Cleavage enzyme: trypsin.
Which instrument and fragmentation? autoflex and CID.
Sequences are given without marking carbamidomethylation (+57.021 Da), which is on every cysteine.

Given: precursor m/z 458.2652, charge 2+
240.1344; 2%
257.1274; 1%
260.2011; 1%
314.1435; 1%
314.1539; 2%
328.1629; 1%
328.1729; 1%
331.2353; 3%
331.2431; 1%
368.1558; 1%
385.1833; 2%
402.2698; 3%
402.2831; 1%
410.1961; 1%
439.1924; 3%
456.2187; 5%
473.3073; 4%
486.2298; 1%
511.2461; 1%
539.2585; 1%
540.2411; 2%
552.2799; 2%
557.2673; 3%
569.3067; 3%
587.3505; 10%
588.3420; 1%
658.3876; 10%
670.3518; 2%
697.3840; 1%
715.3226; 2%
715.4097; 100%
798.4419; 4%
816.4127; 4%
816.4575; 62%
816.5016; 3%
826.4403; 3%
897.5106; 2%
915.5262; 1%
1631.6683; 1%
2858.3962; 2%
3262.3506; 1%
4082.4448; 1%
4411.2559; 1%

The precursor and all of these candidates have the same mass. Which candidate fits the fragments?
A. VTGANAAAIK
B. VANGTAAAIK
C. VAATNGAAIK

VTGANAAAIK, candidate A.

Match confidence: firm
Peak labels: [(240.1344, "b3-H2O"), (314.1435, "internal-GANA"), (328.1629, "internal-ANAA"), (331.2353, "y3"), (402.2698, "y4"), (473.3073, "y5"), (587.3505, "y6"), (658.3876, "y7"), (715.4097, "y8"), (798.4419, "y9-H2O"), (816.4575, "y9"), (915.5262, "p")]